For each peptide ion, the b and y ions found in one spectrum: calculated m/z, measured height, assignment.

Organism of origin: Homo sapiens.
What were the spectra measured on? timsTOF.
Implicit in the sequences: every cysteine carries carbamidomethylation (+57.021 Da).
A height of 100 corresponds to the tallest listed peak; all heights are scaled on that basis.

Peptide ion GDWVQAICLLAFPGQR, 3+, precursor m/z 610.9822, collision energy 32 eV
359.135;68.4 <b3>,457.252;80.6 <y4>,586.262;97.9 <b5>
604.320;66.3 <y5>,657.299;64.3 <b6>,675.357;100.0 <y6>
788.441;46.9 <y7>,1061.556;67.3 <y9>

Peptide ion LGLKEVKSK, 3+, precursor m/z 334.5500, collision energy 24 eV
234.145;35.6 <y2>,271.171;19.7 <b5++>,359.727;100.0 <y6++>
444.779;74.6 <y8++>,590.351;37.1 <y5>,718.446;34.5 <y6>

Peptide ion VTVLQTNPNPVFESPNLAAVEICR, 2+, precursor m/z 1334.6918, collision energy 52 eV
300.192;87.0 <b3>,335.150;100.0 <y2>,413.276;92.2 <b4>
448.234;69.6 <y3>,541.334;83.5 <b5>,577.276;46.1 <y4>
642.382;55.7 <b6>,676.345;55.7 <y5>,747.382;46.9 <y6>
756.425;46.9 <b7>,818.419;61.7 <y7>,853.478;42.6 <b8>
967.521;38.3 <b9>,1142.599;19.1 <y10>,1310.710;41.7 <b12>
1439.753;36.5 <b13>,1505.742;37.4 <y13>

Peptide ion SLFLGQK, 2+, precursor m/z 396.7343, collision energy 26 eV
275.171;48.2 <y2>,332.193;40.3 <y3>,348.192;16.4 <b3>
445.277;98.5 <y4>,592.345;100.0 <y5>,705.429;26.4 <y6>

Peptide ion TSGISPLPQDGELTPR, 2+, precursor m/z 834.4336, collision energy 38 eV
246.108;55.3 <b3>,359.193;36.0 <b4>,373.219;100.0 <y3>
446.225;38.6 <b5>,486.303;77.2 <y4>,656.361;61.4 <b7>
672.367;43.8 <y6>,787.394;38.6 <y7>,915.453;42.1 <y8>
996.500;38.6 <b10>,1012.506;50.0 <y9>,1222.643;32.4 <y11>
1309.675;25.4 <y12>,1479.780;35.1 <y14>

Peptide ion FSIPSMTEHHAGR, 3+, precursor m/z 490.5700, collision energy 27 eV
220.622;26.1 <y4++>,232.140;32.7 <y2>,235.108;19.3 <b2>
303.178;17.1 <y3>,404.196;18.1 <y7++>,440.236;28.9 <y4>
469.717;62.5 <y8++>,513.233;34.2 <y9++>,561.759;100.0 <y10++>
577.295;79.2 <y5>,618.301;26.4 <y11++>,661.817;32.7 <y12++>
706.338;12.8 <y6>,807.386;15.1 <y7>,938.426;26.4 <y8>
1025.458;15.8 <y9>,1122.511;13.3 <y10>

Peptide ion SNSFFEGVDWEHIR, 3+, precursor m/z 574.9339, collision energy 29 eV
425.262;82.6 <y3>,428.209;63.2 <y6++>,477.743;87.7 <y7++>
506.254;42.6 <y8++>,554.305;83.2 <y4>,570.775;69.7 <y9++>
583.251;58.7 <b5>,644.309;53.6 <y10++>,717.844;98.7 <y11++>
718.299;100.0 <b12++>,740.384;98.7 <y5>,761.360;87.1 <y12++>
855.411;40.0 <y6>,954.479;29.7 <y7>,1011.501;41.3 <y8>
1140.543;34.2 <y9>

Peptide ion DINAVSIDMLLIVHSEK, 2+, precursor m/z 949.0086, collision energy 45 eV
414.198;74.8 <b4>,500.246;79.2 <y4>,599.315;27.4 <y5>
712.399;100.0 <y6>,713.383;77.1 <b7>,1069.607;49.6 <y9>
1072.534;34.1 <b10>,1185.618;46.7 <b11>

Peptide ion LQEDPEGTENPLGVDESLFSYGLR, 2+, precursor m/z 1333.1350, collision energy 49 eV
288.203;100.0 <y2>,486.219;53.1 <b4>,742.388;90.0 <y6>
942.504;66.9 <y8>,1186.574;36.9 <y10>,1323.606;23.1 <b12>

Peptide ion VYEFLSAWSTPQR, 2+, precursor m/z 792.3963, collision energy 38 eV
263.139;41.7 <b2>,392.182;53.6 <b3>,400.230;36.0 <y3>
501.278;42.9 <y4>,539.250;31.2 <b4>,588.310;92.4 <y5>
652.334;18.3 <b5>,739.366;9.1 <b6>,774.389;41.7 <y6>
810.403;35.6 <b7>,845.426;47.3 <y7>,932.458;100.0 <y8>
996.483;29.0 <b8>,1045.542;24.3 <y9>,1083.515;24.3 <b9>
1192.611;24.9 <y10>,1321.654;11.4 <y11>

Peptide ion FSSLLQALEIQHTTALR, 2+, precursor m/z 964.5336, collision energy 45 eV
288.203;63.5 <y2>,322.140;85.3 <b3>,359.240;30.8 <y3>
435.224;41.0 <b4>,460.288;59.0 <y4>,548.308;57.7 <b5>
561.336;100.0 <y5>,676.366;31.4 <b6>,698.394;96.8 <y6>
747.404;37.8 <b7>,826.453;50.0 <y7>,860.488;50.6 <b8>
939.537;42.3 <y8>,989.530;37.2 <b9>,1068.580;25.0 <y9>
1102.614;17.9 <b10>,1181.664;28.2 <y10>,1252.701;23.7 <y11>
1380.759;39.7 <y12>,1468.779;44.9 <b13>,1493.844;23.1 <y13>

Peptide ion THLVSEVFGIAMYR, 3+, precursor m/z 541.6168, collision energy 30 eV
239.114;15.3 <b2>,338.182;19.3 <y2>,352.198;61.3 <b3>
451.266;34.0 <b4>,457.243;15.0 <b8++>,469.223;47.7 <y3>
538.298;39.0 <b5>,540.260;83.3 <y4>,543.276;22.3 <y9++>
653.344;27.3 <y5>,667.341;60.4 <b6>,710.365;100.0 <y6>
766.409;49.7 <b7>,857.434;39.7 <y7>,913.478;18.7 <b8>
970.499;16.0 <b9>

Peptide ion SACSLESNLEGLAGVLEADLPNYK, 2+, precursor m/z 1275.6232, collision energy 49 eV
519.223;31.3 <b5>,521.272;100.0 <y4>,634.356;27.3 <y5>
648.266;32.8 <b6>,735.298;40.9 <b7>,749.383;27.3 <y6>
820.420;25.2 <y7>,849.341;23.2 <b8>,949.463;28.3 <y8>
962.425;49.5 <b9>,1062.547;18.7 <y9>,1091.467;26.8 <b10>
1148.489;23.2 <b11>,1161.615;38.4 <y10>,1218.636;24.2 <y11>
1261.573;28.3 <b12>,1289.674;33.8 <y12>,1332.610;30.8 <b13>
1488.700;15.1 <b15>,1588.822;30.3 <y15>